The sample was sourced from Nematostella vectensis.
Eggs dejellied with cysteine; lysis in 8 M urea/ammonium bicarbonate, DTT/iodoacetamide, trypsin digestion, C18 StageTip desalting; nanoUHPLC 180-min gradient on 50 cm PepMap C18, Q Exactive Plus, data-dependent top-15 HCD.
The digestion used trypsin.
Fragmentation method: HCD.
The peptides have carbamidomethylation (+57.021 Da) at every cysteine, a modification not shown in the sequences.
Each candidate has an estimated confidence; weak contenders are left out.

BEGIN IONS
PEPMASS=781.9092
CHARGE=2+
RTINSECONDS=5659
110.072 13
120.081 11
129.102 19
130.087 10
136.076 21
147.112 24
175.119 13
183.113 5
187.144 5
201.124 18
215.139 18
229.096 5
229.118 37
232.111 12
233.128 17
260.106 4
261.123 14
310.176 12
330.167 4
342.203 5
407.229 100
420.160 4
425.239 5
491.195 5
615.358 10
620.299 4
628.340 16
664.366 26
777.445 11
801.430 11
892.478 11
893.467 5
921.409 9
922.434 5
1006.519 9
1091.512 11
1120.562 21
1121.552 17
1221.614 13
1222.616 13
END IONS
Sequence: LDLTNNDISGLPYK - very high
Share of listed intensity explained: 72%
Bonds covered: 10 of 13
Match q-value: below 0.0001
Taxon: Nematostella vectensis
Residues whose order the peaks leave open: L1-D2, S9-L11
Ions assigned:
* 147.11 = y_1
* 310.18 = y_2
* 407.23 = y_3
* 664.37 = y_6
* 777.45 = y_7
* 892.48 = y_8
* 1006.52 = y_9
* 1120.56 = y_10
* 1221.61 = y_11
* 229.12 = b_2
* 342.20 = b_3
* 129.10 = y_1-H2O
* 130.09 = y_1-NH3
* 425.24 = b_4-H2O
* 201.12 = a_2
* 187.14 = int LT-CO
* 215.14 = int LT
* 233.13 = int PY-CO
* 261.12 = int PY
* 330.17 = int DLT
* 136.08 = immonium Y
* 1222.62 = y_11 isotope